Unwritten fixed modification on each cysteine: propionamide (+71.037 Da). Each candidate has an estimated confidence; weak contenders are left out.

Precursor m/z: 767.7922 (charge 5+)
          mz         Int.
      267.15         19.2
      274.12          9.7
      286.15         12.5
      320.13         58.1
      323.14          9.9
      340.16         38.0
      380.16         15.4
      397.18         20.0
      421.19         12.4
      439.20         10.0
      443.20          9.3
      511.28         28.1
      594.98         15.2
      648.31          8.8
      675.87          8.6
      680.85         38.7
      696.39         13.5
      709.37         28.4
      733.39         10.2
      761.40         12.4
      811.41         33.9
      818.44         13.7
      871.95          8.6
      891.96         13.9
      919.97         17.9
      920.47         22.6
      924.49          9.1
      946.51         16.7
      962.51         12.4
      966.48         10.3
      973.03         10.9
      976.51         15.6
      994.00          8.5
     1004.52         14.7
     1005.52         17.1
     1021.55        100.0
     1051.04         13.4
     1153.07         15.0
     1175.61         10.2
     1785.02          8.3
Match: GDFFPPERPQQLPHGLGGIGM[Oxidation]GLGPGGQPIDANHLNK
How sure: fairly confident
Modified residues: oxidation on M21 | Bond coverage: 9 of 36 | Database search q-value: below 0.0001 | Protein match: Heterogeneous nuclear ribonucleoprotein M (HNRNPM, P52272) | Residues: 286-322
Ion assignments: [(696.39, "y6"), (811.41, "y7 +D"), (924.49, "y8 +I"), (1021.55, "y9 +P"), (511.28, "y9(2+)"), (680.85, "y13(2+)"), (709.37, "y14(2+) +G"), (320.13, "b3 +GDF"), (1051.04, "b20(2+)"), (1153.07, "b22(2+) +M[Oxidation]G"), (1004.52, "y9-17"), (286.15, "ER internal"), (340.16, "PGGQ internal"), (648.31, "PIDANH internal"), (1005.52, "y9-17 isotope")]

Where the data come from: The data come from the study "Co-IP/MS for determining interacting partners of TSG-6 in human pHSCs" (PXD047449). This one is from Homo sapiens. Experimental condition: material: primary hepatic stellate cells; treatment: recombinant His-tagged TSG-6; time: 2 h; extract: anti-His tag co-immunoprecipitation. Proteolysis was carried out with trypsin. Peptides were fragmented with HCD and the spectra were recorded on Orbitrap Fusion.